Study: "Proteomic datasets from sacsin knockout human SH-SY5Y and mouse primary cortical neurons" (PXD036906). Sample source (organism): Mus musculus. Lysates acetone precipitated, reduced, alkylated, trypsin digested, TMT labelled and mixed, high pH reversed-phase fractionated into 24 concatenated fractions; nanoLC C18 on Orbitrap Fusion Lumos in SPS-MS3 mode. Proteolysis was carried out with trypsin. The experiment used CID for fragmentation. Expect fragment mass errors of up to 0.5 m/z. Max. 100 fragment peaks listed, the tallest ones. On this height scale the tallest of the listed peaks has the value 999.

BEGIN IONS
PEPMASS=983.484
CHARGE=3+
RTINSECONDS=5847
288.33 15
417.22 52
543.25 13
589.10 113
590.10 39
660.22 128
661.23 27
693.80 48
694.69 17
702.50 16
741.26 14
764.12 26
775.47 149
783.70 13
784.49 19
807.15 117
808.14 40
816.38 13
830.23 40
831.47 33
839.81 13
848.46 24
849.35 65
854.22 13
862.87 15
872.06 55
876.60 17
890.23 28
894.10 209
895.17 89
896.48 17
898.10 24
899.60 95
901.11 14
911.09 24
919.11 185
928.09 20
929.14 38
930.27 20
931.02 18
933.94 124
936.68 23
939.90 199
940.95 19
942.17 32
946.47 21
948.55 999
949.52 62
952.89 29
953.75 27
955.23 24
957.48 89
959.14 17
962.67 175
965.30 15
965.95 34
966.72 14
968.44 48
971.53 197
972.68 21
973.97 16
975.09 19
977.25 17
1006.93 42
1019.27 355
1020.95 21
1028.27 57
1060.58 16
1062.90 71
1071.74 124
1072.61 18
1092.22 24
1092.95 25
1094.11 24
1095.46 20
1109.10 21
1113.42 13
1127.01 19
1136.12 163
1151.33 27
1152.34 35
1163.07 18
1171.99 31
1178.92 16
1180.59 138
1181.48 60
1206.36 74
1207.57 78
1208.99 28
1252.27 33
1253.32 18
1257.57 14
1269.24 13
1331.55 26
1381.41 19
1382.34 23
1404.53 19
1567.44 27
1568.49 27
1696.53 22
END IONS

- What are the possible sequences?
  (tmt)-ITVESAFDNPTYETGSLSFAGDERI
Reliability: 0.99

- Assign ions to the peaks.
  * 417.22 = y_3
* 589.10 = y_5
* 660.22 = y_6
* 807.15 = y_7
* 894.10 = y_8
* 1151.33 = y_11
* 1252.27 = y_12
* 872.06 = y_16(2+)
* 1095.46 = y_20(2+)
* 830.23 = b_6
* 1092.22 = b_8
* 1206.36 = b_9
* 1567.44 = b_12
* 1696.53 = b_13
* 899.60 = b_14(2+)
* 971.53 = b_16(2+)
* 1071.74 = b_18(2+)
* 1180.59 = b_20(2+)
* 1208.99 = b_21(2+)
* 775.47 = b_12-H2O(2+)
* 890.23 = b_14-H2O(2+)
* 1019.27 = b_17-H2O(2+)
* 1136.12 = b_19-H2O(2+)
* 962.67 = b_16-H2O(2+) or b_16-NH3(2+)
* 590.10 = y_5+i
* 661.23 = y_6+i
* 808.14 = y_7+i
* 895.17 = y_8+i
* 1253.32 = y_12+i
* 1568.49 = b_12+i